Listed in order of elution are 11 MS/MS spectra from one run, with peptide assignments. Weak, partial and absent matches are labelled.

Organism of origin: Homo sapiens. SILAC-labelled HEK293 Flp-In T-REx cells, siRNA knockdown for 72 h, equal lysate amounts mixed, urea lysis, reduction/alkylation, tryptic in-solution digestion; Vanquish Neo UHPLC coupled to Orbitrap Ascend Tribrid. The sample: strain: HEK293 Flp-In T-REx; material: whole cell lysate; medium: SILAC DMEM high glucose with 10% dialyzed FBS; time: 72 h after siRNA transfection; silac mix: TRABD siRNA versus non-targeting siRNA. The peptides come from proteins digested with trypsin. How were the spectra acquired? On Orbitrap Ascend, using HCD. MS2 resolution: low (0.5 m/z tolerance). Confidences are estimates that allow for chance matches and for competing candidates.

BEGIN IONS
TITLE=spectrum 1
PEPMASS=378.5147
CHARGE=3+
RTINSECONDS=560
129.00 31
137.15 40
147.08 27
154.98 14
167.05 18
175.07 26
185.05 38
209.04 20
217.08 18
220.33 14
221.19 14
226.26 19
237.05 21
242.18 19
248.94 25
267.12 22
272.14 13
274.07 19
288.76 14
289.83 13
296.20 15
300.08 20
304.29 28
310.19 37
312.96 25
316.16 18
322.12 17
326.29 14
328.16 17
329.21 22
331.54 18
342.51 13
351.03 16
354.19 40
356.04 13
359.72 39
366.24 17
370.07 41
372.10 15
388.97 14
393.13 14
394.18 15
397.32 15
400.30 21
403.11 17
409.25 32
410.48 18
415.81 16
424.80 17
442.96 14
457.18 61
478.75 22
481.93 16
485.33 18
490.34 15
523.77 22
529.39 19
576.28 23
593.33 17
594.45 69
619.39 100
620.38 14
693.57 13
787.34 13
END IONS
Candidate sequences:
1. SSEHVHSQGR[Label:13C(6)15N(4)] (0.99)
Peak annotations:
| m/z | ion |
|---|---|
| 185.05 | y1+ |
| 242.18 | y2+ |
| 370.07 | y3+ |
| 457.18 | y4+ |
| 594.45 | y5+ |
| 415.81 | y7++ |
| 523.77 | y9++ |
| 175.07 | b2+ |
| 221.19 | b4++ |
| 167.05 | y1-H2O+ |
| 147.08 | a2+ |

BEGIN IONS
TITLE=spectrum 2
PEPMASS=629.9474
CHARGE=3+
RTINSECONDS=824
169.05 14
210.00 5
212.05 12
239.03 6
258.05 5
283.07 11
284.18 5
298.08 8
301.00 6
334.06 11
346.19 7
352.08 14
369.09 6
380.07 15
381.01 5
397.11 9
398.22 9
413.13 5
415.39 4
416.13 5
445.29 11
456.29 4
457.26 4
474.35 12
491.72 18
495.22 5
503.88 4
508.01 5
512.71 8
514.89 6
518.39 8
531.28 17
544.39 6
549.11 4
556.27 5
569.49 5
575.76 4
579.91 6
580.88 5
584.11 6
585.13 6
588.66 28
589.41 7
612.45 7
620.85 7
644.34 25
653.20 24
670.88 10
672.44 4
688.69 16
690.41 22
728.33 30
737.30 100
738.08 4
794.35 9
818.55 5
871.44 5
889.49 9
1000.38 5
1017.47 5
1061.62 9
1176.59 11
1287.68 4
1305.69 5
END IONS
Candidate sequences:
1. EGNNPAEN[Deamidated]GDAKTDQAQK (0.99)
Peak annotations:
| m/z | ion |
|---|---|
| 346.19 | y3+ |
| 474.35 | y4+ |
| 589.41 | y5+ |
| 690.41 | y6+ |
| 818.55 | y7+ |
| 889.49 | y8+ |
| 445.29 | y8++ |
| 1061.62 | y10+ |
| 531.28 | y10++ |
| 1176.59 | y11+ |
| 588.66 | y11++ |
| 1305.69 | y12+ |
| 653.20 | y12++ |
| 688.69 | y13++ |
| 737.30 | y14++ |
| 794.35 | y15++ |
| 456.29 | y4-H2O+ |
| 457.26 | y4-NH3+ |
| 672.44 | y6-H2O+ |
| 579.91 | y11-H2O++ |
| 1287.68 | y12-H2O+ |
| 644.34 | y12-H2O++ |
| 728.33 | y14-H2O++ |
| 169.05 | b2-H2O+ |
| 283.07 | b3-H2O+ |
| 397.11 | b4-H2O+ |
| 495.22 | b5-NH3+ |

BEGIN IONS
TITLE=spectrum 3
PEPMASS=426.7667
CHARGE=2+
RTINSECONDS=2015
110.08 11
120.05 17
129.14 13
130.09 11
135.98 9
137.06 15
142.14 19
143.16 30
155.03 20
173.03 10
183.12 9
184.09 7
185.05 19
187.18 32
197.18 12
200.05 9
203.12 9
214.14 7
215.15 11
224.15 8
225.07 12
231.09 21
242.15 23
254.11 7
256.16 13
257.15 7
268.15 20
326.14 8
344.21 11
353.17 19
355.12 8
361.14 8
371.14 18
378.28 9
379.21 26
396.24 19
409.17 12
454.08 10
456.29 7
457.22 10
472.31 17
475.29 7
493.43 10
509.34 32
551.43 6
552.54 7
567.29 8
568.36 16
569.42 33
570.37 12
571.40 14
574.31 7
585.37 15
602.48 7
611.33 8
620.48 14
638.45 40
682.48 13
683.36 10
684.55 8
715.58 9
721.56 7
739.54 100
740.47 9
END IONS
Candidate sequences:
1. ITELQLK[Label:13C(6)15N(2)] (0.99)
Peak annotations:
| m/z | ion |
|---|---|
| 155.03 | y1+ |
| 268.15 | y2+ |
| 396.24 | y3+ |
| 509.34 | y4+ |
| 638.45 | y5+ |
| 739.54 | y6+ |
| 215.15 | b2+ |
| 344.21 | b3+ |
| 457.22 | b4+ |
| 585.37 | b5+ |
| 137.06 | y1-H2O+ |
| 378.28 | y3-H2O+ |
| 379.21 | y3-NH3+ |
| 721.56 | y6-H2O+ |
| 197.18 | b2-H2O+ |
| 326.14 | b3-H2O+ |
| 567.29 | b5-H2O+ |
| 568.36 | b5-NH3+ |
| 187.18 | a2+ |
| 740.47 | y6+ M+1 |

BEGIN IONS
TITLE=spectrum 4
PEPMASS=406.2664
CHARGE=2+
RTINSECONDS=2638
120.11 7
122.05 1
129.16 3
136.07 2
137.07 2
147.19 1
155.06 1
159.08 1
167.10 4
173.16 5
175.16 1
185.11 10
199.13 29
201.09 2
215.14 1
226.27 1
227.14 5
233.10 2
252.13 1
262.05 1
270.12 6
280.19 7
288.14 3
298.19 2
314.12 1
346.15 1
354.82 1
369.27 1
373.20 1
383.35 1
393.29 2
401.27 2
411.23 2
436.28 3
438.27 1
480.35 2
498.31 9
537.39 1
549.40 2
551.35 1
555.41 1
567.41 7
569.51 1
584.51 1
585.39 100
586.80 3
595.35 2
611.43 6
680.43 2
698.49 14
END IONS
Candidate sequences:
1. LISSLLR[Label:13C(6)15N(4)] (0.95)
Peak annotations:
| m/z | ion |
|---|---|
| 185.11 | y1+ |
| 298.19 | y2+ |
| 411.23 | y3+ |
| 498.31 | y4+ |
| 585.39 | y5+ |
| 698.49 | y6+ |
| 227.14 | b2+ |
| 401.27 | b4+ |
| 167.10 | y1-H2O+ |
| 280.19 | y2-H2O+ |
| 393.29 | y3-H2O+ |
| 480.35 | y4-H2O+ |
| 567.41 | y5-H2O+ |
| 680.43 | y6-H2O+ |
| 199.13 | a2+ |

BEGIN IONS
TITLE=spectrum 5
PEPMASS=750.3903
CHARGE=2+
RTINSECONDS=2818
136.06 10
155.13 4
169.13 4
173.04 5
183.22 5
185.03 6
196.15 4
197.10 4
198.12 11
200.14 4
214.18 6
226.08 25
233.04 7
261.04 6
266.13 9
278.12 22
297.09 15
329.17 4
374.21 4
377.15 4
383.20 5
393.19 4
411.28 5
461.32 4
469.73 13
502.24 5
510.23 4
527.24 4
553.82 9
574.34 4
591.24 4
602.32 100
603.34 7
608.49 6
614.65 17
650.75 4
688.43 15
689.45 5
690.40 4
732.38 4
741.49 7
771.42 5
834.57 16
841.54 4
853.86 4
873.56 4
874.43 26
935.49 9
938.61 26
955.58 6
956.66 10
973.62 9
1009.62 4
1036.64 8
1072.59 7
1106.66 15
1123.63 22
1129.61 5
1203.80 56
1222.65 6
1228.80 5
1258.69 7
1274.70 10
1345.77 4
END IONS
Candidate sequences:
1. YNVSTTPYLQSVK (0.90)
Peak annotations:
| m/z | ion |
|---|---|
| 461.32 | y4+ |
| 574.34 | y5+ |
| 834.57 | y7+ |
| 935.49 | y8+ |
| 1036.64 | y9+ |
| 1123.63 | y10+ |
| 1222.65 | y11+ |
| 278.12 | b2+ |
| 377.15 | b3+ |
| 1106.66 | y10-NH3+ |
| 261.04 | b2-NH3+ |
| 741.49 | p-H2O++ |

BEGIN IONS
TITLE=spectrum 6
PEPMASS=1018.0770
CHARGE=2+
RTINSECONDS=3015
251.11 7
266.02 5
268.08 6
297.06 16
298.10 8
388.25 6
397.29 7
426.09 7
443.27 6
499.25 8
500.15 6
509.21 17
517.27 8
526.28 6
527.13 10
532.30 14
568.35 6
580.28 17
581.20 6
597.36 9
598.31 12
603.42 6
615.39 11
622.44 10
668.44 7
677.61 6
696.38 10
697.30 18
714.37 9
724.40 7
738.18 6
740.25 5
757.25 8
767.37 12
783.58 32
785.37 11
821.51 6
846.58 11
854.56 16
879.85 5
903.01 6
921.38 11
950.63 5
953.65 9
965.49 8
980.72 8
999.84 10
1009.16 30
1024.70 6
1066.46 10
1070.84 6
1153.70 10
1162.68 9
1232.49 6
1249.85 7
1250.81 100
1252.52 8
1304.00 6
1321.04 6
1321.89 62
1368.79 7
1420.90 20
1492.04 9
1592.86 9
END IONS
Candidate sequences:
1. QGQETAVAPSLVAPALNK[Label:13C(6)15N(2)]PK[Label:13C(6)15N(2)] (0.99)
Peak annotations:
| m/z | ion |
|---|---|
| 388.25 | y3+ |
| 783.58 | y7+ |
| 854.56 | y8+ |
| 953.65 | y9+ |
| 1153.70 | y11+ |
| 1250.81 | y12+ |
| 1321.89 | y13+ |
| 1492.04 | y15+ |
| 1592.86 | y16+ |
| 443.27 | b4+ |
| 714.37 | b7+ |
| 785.37 | b8+ |
| 1252.52 | b13+ |
| 668.44 | y6-H2O+ |
| 568.35 | y11-H2O++ |
| 1304.00 | y13-H2O+ |
| 297.06 | b3-NH3+ |
| 426.09 | b4-NH3+ |
| 526.28 | b5-H2O+ |
| 527.13 | b5-NH3+ |
| 696.38 | b7-H2O+ |
| 697.30 | b7-NH3+ |
| 767.37 | b8-H2O+ |
| 757.25 | a8+ |
| 597.36 | b6-H2O+ or y5-H2O+ |
| 598.31 | b6-NH3+ or y5-NH3+ |
| 615.39 | y5+ or b6+ |
| 1420.90 | y14+ or b15+ |
| 1009.16 | p-H2O++ |

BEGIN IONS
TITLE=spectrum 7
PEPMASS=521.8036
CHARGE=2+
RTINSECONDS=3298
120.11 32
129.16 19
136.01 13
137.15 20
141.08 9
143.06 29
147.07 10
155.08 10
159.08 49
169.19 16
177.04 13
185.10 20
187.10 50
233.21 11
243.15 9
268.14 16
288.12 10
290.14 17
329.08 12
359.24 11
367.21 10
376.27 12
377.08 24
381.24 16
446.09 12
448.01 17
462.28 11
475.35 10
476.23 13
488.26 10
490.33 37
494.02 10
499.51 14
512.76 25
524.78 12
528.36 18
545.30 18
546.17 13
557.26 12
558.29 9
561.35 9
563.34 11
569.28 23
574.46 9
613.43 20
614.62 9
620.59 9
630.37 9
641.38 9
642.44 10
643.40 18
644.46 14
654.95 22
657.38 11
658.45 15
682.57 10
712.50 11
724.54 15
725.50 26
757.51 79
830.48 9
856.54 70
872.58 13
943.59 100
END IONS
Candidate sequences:
1. VSVNDFIIK[Label:13C(6)15N(2)] (0.99)
Peak annotations:
| m/z | ion |
|---|---|
| 155.08 | y1+ |
| 381.24 | y3+ |
| 528.36 | y4+ |
| 643.40 | y5+ |
| 757.51 | y6+ |
| 856.54 | y7+ |
| 943.59 | y8+ |
| 187.10 | b2+ |
| 137.15 | y1-H2O+ |
| 169.19 | b2-H2O+ |
| 159.08 | a2+ |
| 268.14 | b3-H2O+ or y2+ |
| 512.76 | p-H2O++ |
| 120.11 | immonium F |

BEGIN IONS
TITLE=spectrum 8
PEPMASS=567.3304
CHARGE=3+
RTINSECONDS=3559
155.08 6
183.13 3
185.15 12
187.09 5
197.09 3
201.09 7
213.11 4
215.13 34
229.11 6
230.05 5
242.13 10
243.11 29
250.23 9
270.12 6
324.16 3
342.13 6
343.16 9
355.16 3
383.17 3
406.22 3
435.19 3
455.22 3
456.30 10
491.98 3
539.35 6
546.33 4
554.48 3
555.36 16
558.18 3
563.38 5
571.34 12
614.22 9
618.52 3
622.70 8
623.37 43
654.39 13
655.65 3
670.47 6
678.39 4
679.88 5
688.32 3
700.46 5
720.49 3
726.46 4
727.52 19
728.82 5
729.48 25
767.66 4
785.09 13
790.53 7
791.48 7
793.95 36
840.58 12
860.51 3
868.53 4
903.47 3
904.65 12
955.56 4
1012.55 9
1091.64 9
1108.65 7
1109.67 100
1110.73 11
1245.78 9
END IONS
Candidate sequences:
1. IEVIK[Label:13C(6)15N(2)]PGDLGVDLTSK[Label:13C(6)15N(2)] (0.99)
Peak annotations:
| m/z | ion |
|---|---|
| 155.08 | y1+ |
| 242.13 | y2+ |
| 343.16 | y3+ |
| 456.30 | y4+ |
| 571.34 | y5+ |
| 840.58 | y8+ |
| 1012.55 | y10+ |
| 1109.67 | y11+ |
| 555.36 | y11++ |
| 1245.78 | y12+ |
| 729.48 | y14++ |
| 793.95 | y15++ |
| 243.11 | b2+ |
| 342.13 | b3+ |
| 455.22 | b4+ |
| 688.32 | b6+ |
| 860.51 | b8+ |
| 1091.64 | y11-H2O+ |
| 785.09 | y15-H2O++ |
| 324.16 | b3-H2O+ |
| 215.13 | a2+ |
| 727.52 | y7+ or b7-H2O+ |
| 1110.73 | y11+ M+1 |

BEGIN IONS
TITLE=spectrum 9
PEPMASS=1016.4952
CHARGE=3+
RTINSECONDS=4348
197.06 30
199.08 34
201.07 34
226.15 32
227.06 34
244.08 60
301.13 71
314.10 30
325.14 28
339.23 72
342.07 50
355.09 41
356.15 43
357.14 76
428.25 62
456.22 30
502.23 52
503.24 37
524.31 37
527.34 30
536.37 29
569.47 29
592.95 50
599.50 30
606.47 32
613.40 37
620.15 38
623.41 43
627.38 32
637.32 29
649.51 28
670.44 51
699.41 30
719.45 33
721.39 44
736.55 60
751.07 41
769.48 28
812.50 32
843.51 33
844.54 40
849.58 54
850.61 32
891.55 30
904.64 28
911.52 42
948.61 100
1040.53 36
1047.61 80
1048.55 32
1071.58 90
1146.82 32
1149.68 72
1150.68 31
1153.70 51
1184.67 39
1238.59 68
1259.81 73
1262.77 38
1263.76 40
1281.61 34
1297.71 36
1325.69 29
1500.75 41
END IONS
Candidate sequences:
1. HFTNETLLDILFYN[Deamidated]SPTYC[Carbamidomethyl]QTIVEK (0.35)
2. HFTNETLLDILFYNSPTYC[Carbamidomethyl]QTIVEK picked at isotope +1 (0.25)
3. another sequence or form (0.40)
The 1 Da shift has two readings: isotope or deamidation.
Peak annotations (top candidate):
| m/z | ion |
|---|---|
| 1040.53 | y8+ |
| 1238.59 | y10+ |
| 1325.69 | y11+ |
| 843.51 | b7+ |
| 1071.58 | b9+ |
| 536.37 | b9++ |
| 1184.67 | b10+ |
| 592.95 | b10++ |
| 1297.71 | b11+ |
| 649.51 | b11++ |
| 699.41 | y6-H2O+ |

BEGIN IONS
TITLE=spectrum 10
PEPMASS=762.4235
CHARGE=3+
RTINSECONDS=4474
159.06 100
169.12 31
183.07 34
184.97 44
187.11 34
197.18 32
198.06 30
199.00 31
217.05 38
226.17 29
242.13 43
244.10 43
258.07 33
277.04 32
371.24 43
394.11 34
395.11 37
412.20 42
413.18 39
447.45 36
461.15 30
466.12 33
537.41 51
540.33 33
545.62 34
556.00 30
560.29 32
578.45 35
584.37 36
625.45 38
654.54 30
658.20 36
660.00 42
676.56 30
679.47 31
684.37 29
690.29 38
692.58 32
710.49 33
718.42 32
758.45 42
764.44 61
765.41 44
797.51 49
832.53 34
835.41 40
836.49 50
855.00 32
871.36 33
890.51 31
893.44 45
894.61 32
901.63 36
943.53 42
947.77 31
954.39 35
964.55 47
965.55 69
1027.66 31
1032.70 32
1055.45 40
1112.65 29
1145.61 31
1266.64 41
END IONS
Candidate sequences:
1. QLSQSLLPAIVELAEDAK[Label:13C(6)15N(2)]WR[Label:13C(6)15N(4)] (0.35)
2. another sequence or form (0.65)
Peak annotations:
| m/z | ion |
|---|---|
| 184.97 | y1+ |
| 371.24 | y2+ |
| 578.45 | y4+ |
| 893.44 | y7+ |
| 758.45 | y13++ |
| 871.36 | y15++ |
| 242.13 | b2+ |
| 560.29 | y4-H2O+ |
| 159.06 | immonium W |
| 894.61 | y7+ M+1 |

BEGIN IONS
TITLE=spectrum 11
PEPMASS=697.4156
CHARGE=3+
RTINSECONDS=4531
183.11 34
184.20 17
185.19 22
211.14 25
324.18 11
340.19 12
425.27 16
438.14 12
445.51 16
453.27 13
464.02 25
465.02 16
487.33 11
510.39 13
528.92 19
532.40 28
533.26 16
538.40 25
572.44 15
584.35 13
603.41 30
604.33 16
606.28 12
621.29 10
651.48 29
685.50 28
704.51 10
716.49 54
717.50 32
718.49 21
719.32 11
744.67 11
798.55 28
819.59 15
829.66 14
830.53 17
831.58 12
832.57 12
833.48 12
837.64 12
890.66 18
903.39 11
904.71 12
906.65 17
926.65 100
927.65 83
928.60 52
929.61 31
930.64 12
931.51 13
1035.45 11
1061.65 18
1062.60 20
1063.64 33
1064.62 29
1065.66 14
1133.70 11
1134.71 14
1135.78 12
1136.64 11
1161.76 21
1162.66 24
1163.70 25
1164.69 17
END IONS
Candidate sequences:
1. TPIIIIPAATTSLITMLNAK[Label:13C(6)15N(2)] (0.90)
Peak annotations:
| m/z | ion |
|---|---|
| 340.19 | y3+ |
| 453.27 | y4+ |
| 584.35 | y5+ |
| 685.50 | y6+ |
| 798.55 | y7+ |
| 425.27 | b4+ |
| 538.40 | b5+ |
| 651.48 | b6+ |
| 890.66 | b9+ |
| 1161.76 | b12-H2O+ |
| 510.39 | a5+ |
| 819.59 | b8+ or b16++ |